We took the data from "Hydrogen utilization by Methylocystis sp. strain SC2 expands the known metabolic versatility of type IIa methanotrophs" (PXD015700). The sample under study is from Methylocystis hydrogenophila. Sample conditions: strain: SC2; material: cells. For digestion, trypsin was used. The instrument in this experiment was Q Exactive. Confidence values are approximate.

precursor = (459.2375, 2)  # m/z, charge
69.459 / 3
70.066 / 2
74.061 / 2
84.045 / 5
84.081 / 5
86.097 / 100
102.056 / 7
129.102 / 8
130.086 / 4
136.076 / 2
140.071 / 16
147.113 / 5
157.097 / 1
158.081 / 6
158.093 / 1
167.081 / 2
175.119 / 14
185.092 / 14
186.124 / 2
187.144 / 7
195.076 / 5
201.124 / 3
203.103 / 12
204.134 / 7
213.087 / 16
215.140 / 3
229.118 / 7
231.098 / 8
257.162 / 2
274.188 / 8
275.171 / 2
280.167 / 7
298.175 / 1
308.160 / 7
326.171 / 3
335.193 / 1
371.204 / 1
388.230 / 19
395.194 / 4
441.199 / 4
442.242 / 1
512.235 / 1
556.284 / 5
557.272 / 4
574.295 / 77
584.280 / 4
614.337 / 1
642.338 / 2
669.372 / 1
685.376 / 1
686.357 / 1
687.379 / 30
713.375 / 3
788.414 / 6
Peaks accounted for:
  175.119 y1
  274.188 y2
  388.230 y3
  574.295 y5
  687.379 y6
  231.098 b2
  158.093 y1-17
  257.162 y2-17
  371.204 y3-17
  442.242 y4-17
  556.284 y5-18
  557.272 y5-17
  669.372 y6-18
  213.087 b2-18
  326.171 b3-18
  441.199 b4-18
  512.235 b5-18
  102.056 a1
  203.103 a2
  187.144 TL-28 internal
  201.124 LD-28 internal
  215.140 TL internal
  229.118 LD internal
  74.061 imm T
  84.045 imm E-18
  86.097 imm L/I
Likeliest peptide: ETLDANVR
Reliability: 99%
Close rivals: none close
Formula: C37H64N12O15
Backbone bonds with an ion: 5 of 7
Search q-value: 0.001
Order taken from the database: E1-T2, D4-A5